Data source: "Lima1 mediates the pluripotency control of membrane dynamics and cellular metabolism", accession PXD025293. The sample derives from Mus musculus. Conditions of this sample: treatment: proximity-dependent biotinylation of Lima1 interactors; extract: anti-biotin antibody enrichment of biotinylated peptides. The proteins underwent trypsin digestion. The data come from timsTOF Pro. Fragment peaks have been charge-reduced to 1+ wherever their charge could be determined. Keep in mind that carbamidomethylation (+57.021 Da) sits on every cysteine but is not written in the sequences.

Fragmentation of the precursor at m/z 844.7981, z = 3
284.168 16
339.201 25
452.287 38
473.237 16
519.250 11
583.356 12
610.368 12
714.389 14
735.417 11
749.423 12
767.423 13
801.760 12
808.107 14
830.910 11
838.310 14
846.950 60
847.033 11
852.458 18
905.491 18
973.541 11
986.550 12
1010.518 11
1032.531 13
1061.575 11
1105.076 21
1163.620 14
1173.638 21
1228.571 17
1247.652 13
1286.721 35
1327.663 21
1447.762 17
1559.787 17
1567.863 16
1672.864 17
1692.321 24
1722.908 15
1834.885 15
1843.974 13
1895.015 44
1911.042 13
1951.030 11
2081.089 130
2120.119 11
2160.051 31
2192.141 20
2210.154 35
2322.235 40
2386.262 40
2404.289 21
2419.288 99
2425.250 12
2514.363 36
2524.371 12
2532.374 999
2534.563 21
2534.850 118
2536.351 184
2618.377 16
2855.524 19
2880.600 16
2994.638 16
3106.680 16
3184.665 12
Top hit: LPLQWVDIAHLCLYNLSVIHK
Probability: 99%
Other contenders: none found
PTMs: only the fixed ones
Precursor error: +0.1 ppm
Share of listed intensity explained: 61%
Source protein: Metal-response element-binding transcription factor 2 (Mtf2, Q02395)
Residues: 262-282
Protein's organism: Mus musculus
Neutral mass: 2531.372 Da
Residues the ladder does not order: V6-D7, I8-H10, C12-L13, N15-L16, S17-I19
Assigned peaks:
284.168 16 y2
339.201 25 PLQ internal
452.287 38 b4
473.237 16 unknown
519.250 11 unknown
583.356 12 y5
610.368 12 unknown
714.389 14 unknown
735.417 11 unknown
749.423 12 unknown
767.423 13 unknown
801.760 12 unknown
808.107 14 unknown
830.910 11 unknown
838.310 14 unknown
846.950 60 unknown
847.033 11 unknown
852.458 18 b7
905.491 18 unknown
973.541 11 y8
986.550 12 unknown
1010.518 11 b17-NH3²⁺
1032.531 13 y17-NH3²⁺
1061.575 11 unknown
1105.076 21 y18²⁺
1163.620 14 unknown
1173.638 21 b10
1228.571 17 unknown
1247.652 13 unknown
1286.721 35 b11
1327.663 21 unknown
1447.762 17 unknown
1559.787 17 unknown
1567.863 16 unknown
1672.864 17 unknown
1692.321 24 unknown
1722.908 15 b14
1834.885 15 unknown
1843.974 13 unknown
1895.015 44 y16
1911.042 13 unknown
1951.030 11 unknown
2081.089 130 y17
2120.119 11 unknown
2160.051 31 unknown
2192.141 20 y18-NH3
2210.154 35 unknown
2322.235 40 y19
2386.262 40 b20
2404.289 21 unknown
2419.288 99 y20
2425.250 12 unknown
2514.363 36 unknown
2524.371 12 unknown
2532.374 999 p
2534.563 21 unknown
2534.850 118 unknown
2536.351 184 unknown
2618.377 16 unknown
2855.524 19 unknown
2880.600 16 unknown
2994.638 16 unknown
3106.680 16 unknown
3184.665 12 unknown